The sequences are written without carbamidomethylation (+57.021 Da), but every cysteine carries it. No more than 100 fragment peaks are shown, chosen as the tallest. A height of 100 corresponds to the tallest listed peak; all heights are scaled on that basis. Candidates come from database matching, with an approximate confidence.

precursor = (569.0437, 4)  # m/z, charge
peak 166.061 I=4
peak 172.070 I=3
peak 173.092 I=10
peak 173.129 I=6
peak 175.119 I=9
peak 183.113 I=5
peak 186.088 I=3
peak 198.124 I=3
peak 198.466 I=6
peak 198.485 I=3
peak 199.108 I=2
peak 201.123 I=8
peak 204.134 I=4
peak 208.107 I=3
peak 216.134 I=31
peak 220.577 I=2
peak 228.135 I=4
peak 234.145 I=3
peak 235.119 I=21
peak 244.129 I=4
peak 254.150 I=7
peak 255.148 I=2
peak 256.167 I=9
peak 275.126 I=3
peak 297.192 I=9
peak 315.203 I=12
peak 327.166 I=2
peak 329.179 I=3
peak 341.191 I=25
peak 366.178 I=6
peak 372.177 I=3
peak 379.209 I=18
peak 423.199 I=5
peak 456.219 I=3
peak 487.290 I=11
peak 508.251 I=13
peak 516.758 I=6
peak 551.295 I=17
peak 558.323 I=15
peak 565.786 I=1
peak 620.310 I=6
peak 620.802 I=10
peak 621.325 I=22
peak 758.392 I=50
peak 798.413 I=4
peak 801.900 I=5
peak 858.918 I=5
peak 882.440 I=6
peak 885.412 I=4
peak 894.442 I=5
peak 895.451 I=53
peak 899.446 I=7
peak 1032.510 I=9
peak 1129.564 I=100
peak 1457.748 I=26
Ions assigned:
internal NG: 172.070
internal TA: 173.092
internal VT-CO: 173.129
y1: 175.119
internal VT-H2O: 183.113
internal AN: 186.088
b2-H2O: 198.124
b2-NH3: 199.108
internal VT: 201.123
b2: 216.134
internal VQ: 228.135
internal PH: 235.119
internal TAA: 244.129
internal HH: 275.126
b3-H2O: 297.192
b3: 315.203
internal TVQ: 329.179
internal PHH: 372.177
y3: 379.209
b5: 487.290
y4: 508.251
y8(2+): 516.758
b6: 558.323
y10-H2O(2+): 620.310
y10-NH3(2+): 620.802
y6: 758.392
b9-H2O: 798.413
y7: 895.451
y8: 1032.510
y9: 1129.564
y12: 1457.748
Top hit: SKVTAANGSTVQPHHHLEGFR
Confidence: very strong, 99%
Calculated mass: 2272.1461 Da
Explained intensity: 75%
Bond coverage: 12 of 20
Precursor neutral mass: 2272.146 Da

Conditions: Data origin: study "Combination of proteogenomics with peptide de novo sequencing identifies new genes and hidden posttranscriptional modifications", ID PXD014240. The sample is from Sordaria macrospora. Sample details: strain: R19027 (wild type); genotype: wild type; genome: PRJNA391581; material: mycelium; time: 7 days; medium: BMM liquid medium; method: trypsin digestion, pH 8. Enzyme used for proteolysis: trypsin.